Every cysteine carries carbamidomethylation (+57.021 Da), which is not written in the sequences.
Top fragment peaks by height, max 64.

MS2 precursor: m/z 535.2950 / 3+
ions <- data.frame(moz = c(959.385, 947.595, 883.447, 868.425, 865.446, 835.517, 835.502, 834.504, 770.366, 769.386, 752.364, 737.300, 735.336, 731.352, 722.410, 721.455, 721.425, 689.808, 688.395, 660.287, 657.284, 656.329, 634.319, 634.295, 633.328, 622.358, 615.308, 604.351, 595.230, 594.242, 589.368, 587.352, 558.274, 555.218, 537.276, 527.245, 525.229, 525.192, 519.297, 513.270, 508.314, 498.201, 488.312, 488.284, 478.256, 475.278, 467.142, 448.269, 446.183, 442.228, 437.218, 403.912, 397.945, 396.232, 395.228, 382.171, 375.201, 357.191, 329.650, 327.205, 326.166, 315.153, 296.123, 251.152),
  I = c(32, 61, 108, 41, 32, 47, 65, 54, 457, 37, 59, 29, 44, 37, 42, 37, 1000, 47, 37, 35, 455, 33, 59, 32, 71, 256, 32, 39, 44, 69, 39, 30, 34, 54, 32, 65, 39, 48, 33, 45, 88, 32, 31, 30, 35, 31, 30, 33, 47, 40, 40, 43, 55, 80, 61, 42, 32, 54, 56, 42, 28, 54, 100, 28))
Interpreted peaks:
- y3+ +FTK, 395.228
- y4+ +I, 508.314
- y5+ +N, 622.358
- y6+ +V, 721.425
- y7+ +L, 834.504
- y8+ +L, 947.595
- b6+, 657.284
- b7+ +L, 770.366
- b8+ +L, 883.447
- b8++, 442.228
- y5-H2O+, 604.351
- b5-NH3+, 525.229
- b7-H2O+, 752.364
- b8-H2O+, 865.446
- int(LVN), 327.205
- int(NIF), 375.201
Peptide: KSDNPDLLVNIFTK, 90%
Elemental formula: C72H118N18O23; Monoisotopic mass: 1602.8617 Da; Precursor error: +0.9 ppm; Matched intensity: 57%; Cleavages seen: 6 of 13; Protein match: DUF4136 domain-containing protein (SAMN05444388_11386, A0A1M6S526); Protein positions: 74-87; Organism: Flavobacterium johnsoniae; Neutral mass: 1602.863 Da; Peptide ends: one end was not made by the enzyme

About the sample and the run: Species sampled: Flavobacterium johnsoniae. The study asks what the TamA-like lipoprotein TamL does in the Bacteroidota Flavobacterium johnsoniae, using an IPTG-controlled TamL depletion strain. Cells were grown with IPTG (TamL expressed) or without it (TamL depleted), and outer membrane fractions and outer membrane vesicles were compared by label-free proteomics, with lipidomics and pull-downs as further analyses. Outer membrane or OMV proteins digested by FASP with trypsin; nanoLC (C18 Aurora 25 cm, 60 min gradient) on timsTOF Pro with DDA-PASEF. Sample conditions: medium: CYE medium. Digestion protease: trypsin. The instrument was timsTOF Pro.